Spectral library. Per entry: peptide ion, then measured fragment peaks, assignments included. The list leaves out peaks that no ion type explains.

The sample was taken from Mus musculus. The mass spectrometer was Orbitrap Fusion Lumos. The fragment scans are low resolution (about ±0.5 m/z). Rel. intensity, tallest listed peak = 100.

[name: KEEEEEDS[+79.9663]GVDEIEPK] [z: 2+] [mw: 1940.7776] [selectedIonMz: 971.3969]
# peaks
129.06 100 (y1-H2O+)
147.13 63 (y1+)
226.17 100 (y2-H2O+)
240.16 32 (b2-H2O+)
241.14 45 (b2-NH3+)
258.14 88 (b2+)
355.19 52 (y3-H2O+)
370.14 31 (b3-NH3+)
387.28 75 (b3+)
468.38 52 (y4-H2O+)
516.32 37 (b4+)
597.36 37 (y5-H2O+)
774.40 28 (b6+)
858.52 28 (y15-H3PO4++)
922.74 90 (precursor-H3PO4++)
END
Assignment confidence: secure, 98%

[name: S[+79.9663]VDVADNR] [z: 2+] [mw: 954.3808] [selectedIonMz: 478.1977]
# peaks
157.14 16 (y1-H2O+)
175.11 47 (y1+)
239.09 16 (a2+)
267.11 13 (b2+)
284.17 58 (b3-H3PO4+)
289.21 100 (y2+)
404.25 18 (y3+)
475.27 61 (y4+)
574.34 51 (y5+)
575.32 18 (y5+ 13C)
689.32 59 (y6+)
690.39 27 (y6+ 13C)
END
Assignment confidence: secure, 99%